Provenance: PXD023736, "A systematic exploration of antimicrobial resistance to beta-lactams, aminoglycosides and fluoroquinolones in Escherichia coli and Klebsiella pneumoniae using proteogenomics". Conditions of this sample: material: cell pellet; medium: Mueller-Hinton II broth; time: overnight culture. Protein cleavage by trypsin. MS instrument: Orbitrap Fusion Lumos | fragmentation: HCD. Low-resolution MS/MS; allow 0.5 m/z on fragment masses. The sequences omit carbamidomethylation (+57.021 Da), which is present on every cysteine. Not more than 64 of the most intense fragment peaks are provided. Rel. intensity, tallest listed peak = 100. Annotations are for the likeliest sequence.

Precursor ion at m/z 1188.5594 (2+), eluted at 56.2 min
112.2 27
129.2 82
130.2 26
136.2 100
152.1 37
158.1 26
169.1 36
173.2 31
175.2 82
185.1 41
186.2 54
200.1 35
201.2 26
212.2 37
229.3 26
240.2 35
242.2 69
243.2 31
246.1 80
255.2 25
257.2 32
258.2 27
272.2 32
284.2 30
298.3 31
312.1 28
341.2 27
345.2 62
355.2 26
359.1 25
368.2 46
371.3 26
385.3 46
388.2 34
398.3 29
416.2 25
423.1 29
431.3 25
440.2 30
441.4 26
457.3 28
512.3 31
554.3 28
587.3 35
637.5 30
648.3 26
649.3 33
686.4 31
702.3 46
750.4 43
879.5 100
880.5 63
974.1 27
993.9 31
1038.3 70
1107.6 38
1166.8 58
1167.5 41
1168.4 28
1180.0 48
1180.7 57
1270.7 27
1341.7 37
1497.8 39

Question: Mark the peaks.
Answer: y1 175.2, y5 637.5, y6 750.4, y7 879.5, y9 1107.6, y10 1270.7, y11 1341.7, y17++ 1038.3, b2 173.2, b4 431.3, b5 587.3, b6 702.3, b13 1497.8, y1-NH3 158.1, y4-NH3 457.3, b3-H2O 284.2, parent-H2O++ 1180.0, imm(Y) 136.2, y7 13C 880.5

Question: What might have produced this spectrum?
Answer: TAEERDGYIAYIDELYNANR
Match confidence: 99%

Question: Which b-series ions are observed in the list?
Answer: b2, b4, b5, b6 and b13.

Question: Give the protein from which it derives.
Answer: S-adenosylmethionine decarboxylase proenzyme (speD, P0A7F7), residues 28 to 47.